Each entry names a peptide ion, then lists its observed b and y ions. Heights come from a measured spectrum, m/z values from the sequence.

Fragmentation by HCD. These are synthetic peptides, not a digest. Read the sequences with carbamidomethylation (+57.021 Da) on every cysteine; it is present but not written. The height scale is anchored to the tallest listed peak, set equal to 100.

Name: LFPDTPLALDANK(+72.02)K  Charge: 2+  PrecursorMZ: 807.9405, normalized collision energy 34
m=147.1128;h=8 y1,
m=261.1598;h=17 b2,
m=347.2289;h=11 y2,
m=461.2718;h=12 y3,
m=521.3006;h=13 y9(2+),
m=532.3090;h=28 y4,
m=571.8244;h=9 y10(2+),
m=647.3359;h=27 y5,
m=677.8643;h=13 y12(2+),
m=751.3985;h=2 y13(2+),
m=760.4199;h=32 y6,
m=831.4570;h=39 y7,
m=944.5411;h=19 y8,
m=1041.5939;h=100 y9,
m=1142.6416;h=20 y10,
m=1257.6685;h=14 y11,
m=1354.7213;h=38 y12

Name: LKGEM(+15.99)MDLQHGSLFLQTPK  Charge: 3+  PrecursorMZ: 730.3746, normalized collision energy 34
m=147.1128;h=32 y1,
m=242.1863;h=20 b2,
m=244.1656;h=100 y2,
m=299.2078;h=3 b3,
m=345.2133;h=25 y3,
m=411.1802;h=4 b7(2+),
m=428.2504;h=4 b4,
m=473.2718;h=7 y4,
m=564.3140;h=22 y10(2+),
m=586.3559;h=9 y5,
m=672.3077;h=4 b12(2+),
m=684.8853;h=7 y12(2+),
m=706.3262;h=4 b6,
m=728.8498;h=5 b13(2+),
m=733.4243;h=11 y6,
m=742.3988;h=3 y13(2+),
m=802.3840;h=14 b14(2+),
m=807.9191;h=3 y14(2+),
m=821.3532;h=13 b7,
m=846.5084;h=8 y7,
m=858.9260;h=3 b15(2+),
m=881.4368;h=7 y15(2+),
m=922.9553;h=2 b16(2+),
m=933.5404;h=9 y8,
m=934.4373;h=9 b8,
m=974.4688;h=28 y17(2+),
m=990.5618;h=45 y9,
m=1062.4958;h=11 b9,
m=1127.6207;h=28 y10,
m=1368.7634;h=4 y12

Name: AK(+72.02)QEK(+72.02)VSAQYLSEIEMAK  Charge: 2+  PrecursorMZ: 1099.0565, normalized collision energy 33
m=147.1128;h=47 y1,
m=218.1499;h=30 y2,
m=272.1605;h=89 b2,
m=349.1904;h=37 y3,
m=400.2191;h=37 b3,
m=478.2330;h=35 y4,
m=529.2617;h=44 b4,
m=591.3171;h=17 y5,
m=729.3777;h=21 b5,
m=807.3917;h=55 y7,
m=828.4462;h=18 b6,
m=1083.5391;h=29 y9,
m=1369.6667;h=100 y12,
m=1468.7352;h=18 y13,
m=1668.8513;h=37 y14

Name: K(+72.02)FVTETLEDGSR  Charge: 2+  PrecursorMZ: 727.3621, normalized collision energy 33
m=175.1190;h=28 y1,
m=319.1725;h=37 y3,
m=348.1918;h=45 b2,
m=434.1994;h=13 y4,
m=447.2602;h=27 b3,
m=563.2420;h=9 y5,
m=676.3260;h=10 y6,
m=777.3737;h=23 y7,
m=906.4163;h=27 y8,
m=1007.4640;h=98 y9,
m=1106.5323;h=100 y10,
m=1253.6008;h=27 y11

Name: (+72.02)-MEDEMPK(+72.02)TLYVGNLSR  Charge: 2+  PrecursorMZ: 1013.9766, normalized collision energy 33
m=175.1190;h=43 y1,
m=262.1510;h=13 y2,
m=489.2780;h=12 y4,
m=546.2994;h=69 y5,
m=645.3679;h=33 y6,
m=660.3695;h=15 y11(2+),
m=808.4312;h=51 y7,
m=921.5153;h=25 y8,
m=1022.5629;h=42 y9,
m=1319.7318;h=100 y11

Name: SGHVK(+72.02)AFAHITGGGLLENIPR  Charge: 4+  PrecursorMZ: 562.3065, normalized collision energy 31
m=136.5895;h=1 y2(2+),
m=145.0608;h=1 b2,
m=175.1190;h=15 y1,
m=193.1315;h=2 y3(2+),
m=272.1717;h=39 y2,
m=282.1197;h=13 b3,
m=314.6743;h=1 y5(2+),
m=371.2163;h=5 y6(2+),
m=381.1881;h=14 b4,
m=385.2558;h=13 y3,
m=483.2720;h=1 y14(3+),
m=499.2987;h=45 y4,
m=504.2565;h=33 b9(2+),
m=513.2905;h=4 y10(2+),
m=560.7985;h=13 b10(2+),
m=581.3042;h=5 b5,
m=611.3224;h=27 b11(2+),
m=628.3413;h=60 y5,
m=639.8331;h=6 b12(2+),
m=652.3413;h=3 b6,
m=668.3439;h=11 b13(2+),
m=696.8546;h=100 b14(2+),
m=701.3884;h=2 y19(3+),
m=724.4044;h=7 y14(2+),
m=741.4254;h=10 y6,
m=753.3966;h=10 b15(2+),
m=799.4097;h=4 b7,
m=854.5094;h=1 y7,
m=870.4468;h=6 b8,
m=874.4600;h=1 b17(2+),
m=933.5153;h=1 y17(2+),
m=1007.5057;h=7 b9,
m=1120.5898;h=7 b10,
m=1335.6804;h=1 b13,
m=1392.7019;h=2 b14,
m=1505.7859;h=1 b15

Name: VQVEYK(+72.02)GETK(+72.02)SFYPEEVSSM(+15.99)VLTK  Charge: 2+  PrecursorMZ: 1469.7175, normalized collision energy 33
m=147.1128;h=8 y1,
m=228.1343;h=58 b2,
m=248.1605;h=13 y2,
m=327.2027;h=20 b3,
m=361.2445;h=14 y3,
m=456.2453;h=30 b4,
m=460.3130;h=9 y4,
m=619.3086;h=12 b5,
m=694.3804;h=10 y6,
m=781.4124;h=35 y7,
m=819.4247;h=18 b6,
m=880.4808;h=12 y8,
m=1106.5364;h=8 b9,
m=1235.6188;h=100 y11,
m=1398.6821;h=34 y12,
m=1545.7505;h=9 y13,
m=1632.7826;h=30 y14

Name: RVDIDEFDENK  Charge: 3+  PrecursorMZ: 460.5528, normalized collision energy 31
m=131.0815;h=6 y2(2+),
m=147.1128;h=75 y1,
m=256.1768;h=8 b2,
m=261.1557;h=39 y2,
m=300.1610;h=15 b5(2+),
m=326.6505;h=5 y5(2+),
m=371.2037;h=100 b3,
m=390.1983;h=15 y3,
m=438.2165;h=1 b7(2+),
m=484.2878;h=54 b4,
m=505.2253;h=83 y4,
m=505.2273;h=83 y8(2+),
m=560.2513;h=2 b9(2+),
m=599.3148;h=99 b5,
m=617.2728;h=2 b10(2+),
m=652.2937;h=55 y5,
m=728.3574;h=56 b6,
m=781.3363;h=9 y6,
m=875.4258;h=2 b7,
m=896.3632;h=4 y7,
m=990.4527;h=2 b8

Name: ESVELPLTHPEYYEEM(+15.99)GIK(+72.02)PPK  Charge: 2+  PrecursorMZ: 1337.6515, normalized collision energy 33
m=147.1128;h=7 y1,
m=217.0819;h=3 b2,
m=244.1656;h=30 y2,
m=316.1503;h=7 b3,
m=341.2183;h=100 y3,
m=445.1929;h=11 b4,
m=541.3344;h=14 y4,
m=558.2770;h=7 b5,
m=1006.5204;h=7 b9,
m=1059.0166;h=6 y17(2+)

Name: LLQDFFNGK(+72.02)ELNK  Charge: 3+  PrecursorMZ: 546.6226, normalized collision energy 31
m=147.1128;h=60 y1,
m=227.1754;h=58 b2,
m=261.1557;h=100 y2,
m=352.2029;h=8 y5(2+),
m=355.2340;h=16 b3,
m=374.2398;h=59 y3,
m=380.7136;h=11 y6(2+),
m=437.7351;h=5 y7(2+),
m=470.2609;h=43 b4,
m=503.2824;h=78 y4,
m=511.2693;h=5 y8(2+),
m=584.8035;h=1 y9(2+),
m=617.3293;h=36 b5,
m=703.3985;h=29 y5,
m=706.3463;h=6 y11(2+),
m=746.3776;h=1 b12(2+),
m=760.4199;h=88 y6,
m=764.3978;h=9 b6,
m=874.4629;h=56 y7,
m=878.4407;h=1 b7,
m=935.4622;h=12 b8,
m=1021.5313;h=14 y8,
m=1135.5782;h=1 b9,
m=1168.5997;h=4 y9,
m=1264.6208;h=1 b10,
m=1283.6266;h=2 y10

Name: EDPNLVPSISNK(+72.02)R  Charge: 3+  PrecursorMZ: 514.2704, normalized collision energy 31
m=175.1190;h=94 y1,
m=245.0768;h=10 b2,
m=345.2007;h=15 y5(2+),
m=375.2350;h=4 y2,
m=437.2431;h=52 y7(2+),
m=456.1725;h=17 b4,
m=486.7773;h=3 y8(2+),
m=489.2780;h=16 y3,
m=569.2566;h=57 b5,
m=576.3100;h=90 y4,
m=668.3250;h=35 b6,
m=689.3940;h=35 y5,
m=776.4261;h=59 y6,
m=873.4789;h=100 y7,
m=965.4938;h=1 b9

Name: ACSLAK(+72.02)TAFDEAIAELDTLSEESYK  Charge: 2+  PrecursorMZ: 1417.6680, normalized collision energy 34
m=147.1128;h=19 y1,
m=310.1761;h=20 y2,
m=397.2082;h=45 y3,
m=526.2507;h=39 y4,
m=655.2933;h=29 y5,
m=742.3254;h=100 y6,
m=855.4094;h=34 y7,
m=956.4571;h=62 y8,
m=1071.4840;h=52 y9,
m=1155.0463;h=4 b21(2+),
m=1166.5576;h=4 y20(2+),
m=1184.5681;h=48 y10,
m=1313.6107;h=41 y11,
m=1384.6478;h=83 y12,
m=1497.7319;h=22 y13,
m=1568.7690;h=23 y14,
m=1697.8116;h=14 y15,
m=1812.8385;h=13 y16,
m=1959.9070;h=16 y17